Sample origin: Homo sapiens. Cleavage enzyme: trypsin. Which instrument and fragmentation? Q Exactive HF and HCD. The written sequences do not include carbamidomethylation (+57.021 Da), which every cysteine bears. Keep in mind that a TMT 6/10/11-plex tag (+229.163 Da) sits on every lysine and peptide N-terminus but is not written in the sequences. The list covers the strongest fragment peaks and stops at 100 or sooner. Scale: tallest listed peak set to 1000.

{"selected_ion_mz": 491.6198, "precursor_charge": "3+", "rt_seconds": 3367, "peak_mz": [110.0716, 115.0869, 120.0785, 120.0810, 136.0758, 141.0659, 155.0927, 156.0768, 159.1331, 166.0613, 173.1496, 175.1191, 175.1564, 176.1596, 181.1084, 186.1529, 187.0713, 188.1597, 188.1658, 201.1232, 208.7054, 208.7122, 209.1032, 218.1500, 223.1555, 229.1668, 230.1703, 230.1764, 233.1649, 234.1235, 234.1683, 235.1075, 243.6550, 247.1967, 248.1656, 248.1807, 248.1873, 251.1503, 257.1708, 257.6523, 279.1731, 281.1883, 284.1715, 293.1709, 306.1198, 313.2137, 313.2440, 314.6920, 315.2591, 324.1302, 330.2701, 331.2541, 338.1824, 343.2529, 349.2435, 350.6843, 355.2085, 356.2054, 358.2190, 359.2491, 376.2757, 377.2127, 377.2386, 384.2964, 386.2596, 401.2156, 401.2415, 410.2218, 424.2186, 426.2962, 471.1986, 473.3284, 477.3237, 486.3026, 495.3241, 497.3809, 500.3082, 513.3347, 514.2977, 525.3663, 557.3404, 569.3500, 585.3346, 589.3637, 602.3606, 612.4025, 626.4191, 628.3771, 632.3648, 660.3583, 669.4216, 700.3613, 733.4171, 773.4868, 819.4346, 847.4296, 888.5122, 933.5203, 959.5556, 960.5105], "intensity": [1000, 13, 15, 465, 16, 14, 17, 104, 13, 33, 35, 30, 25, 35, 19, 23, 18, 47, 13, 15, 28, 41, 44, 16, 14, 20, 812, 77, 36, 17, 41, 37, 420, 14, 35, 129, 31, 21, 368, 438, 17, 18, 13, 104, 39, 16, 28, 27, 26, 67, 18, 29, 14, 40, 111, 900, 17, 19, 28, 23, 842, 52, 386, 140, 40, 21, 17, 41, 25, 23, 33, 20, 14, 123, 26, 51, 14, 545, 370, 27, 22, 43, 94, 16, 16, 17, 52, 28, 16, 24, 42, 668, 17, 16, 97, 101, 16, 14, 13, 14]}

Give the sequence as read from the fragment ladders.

The precursor ion at m/z 491.6198 carries charge 3+, so its neutral mass is 1471.838 Da.

The y ladder begins at 19.018 (water plus a proton) and is read from the C-terminus:
y1 376.2757: +357.2579 = K(+229.16)
y2 513.3347: +137.0590 = H
y3 626.4191: +113.0844 = L/I
y4 773.4868: +147.0677 = F
y5 888.5122: +115.0254 = D
y6 959.5556: +71.0434 = A
Whole peptide (MH+) minus the last y ion: 513.29 = a gap (could be F + H, after taking off the terminal +229.16, in either order)

Stepping through the b ions from the N-terminus, beginning from a proton (1.007):
b1 377.2386: +376.2313 = F with the terminal +229.16
b2 514.2977: +137.0591 = H
b3 585.3346: +71.0369 = A
b4 700.3613: +115.0267 = D
b5 847.4296: +147.0683 = F
b6 960.5105: +113.0809 = L/I
Step from the final b ion to the whole peptide (MH+ - H2O): 494.32 = a gap (could be H + K(+229.16), in either order)

The matching peptide is FHADFIHK; 1471.834 Da is its calculated mass. The masses do not tell L from I, so that choice is not read from the ladders.

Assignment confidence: 99%
Ion assignments: 110.0716 Imm-H; 120.0810 Imm-F; 181.1084 int(HA-CO); 187.0713 int(AD); 209.1032 int(HA); 223.1555 int(IH-CO); 230.1703 cleaved tag; 251.1503 int(IH); 257.1708 y2^2; 257.6523 b2^2; 293.1709 b3^2; 324.1302 int(HAD); 349.2435 a1; 350.6843 b4^2; 359.2491 y1-NH3; 376.2757 y1; 377.2386 b1; 424.2186 b5^2; 471.1986 int(HADF); 486.3026 a2; 495.3241 y2-H2O; 513.3347 y2; 514.2977 b2; 557.3404 a3; 585.3346 b3; 626.4191 y3; 700.3613 b4; 773.4868 y4; 819.4346 a5; 847.4296 b5; 888.5122 y5; 959.5556 y6; 960.5105 b6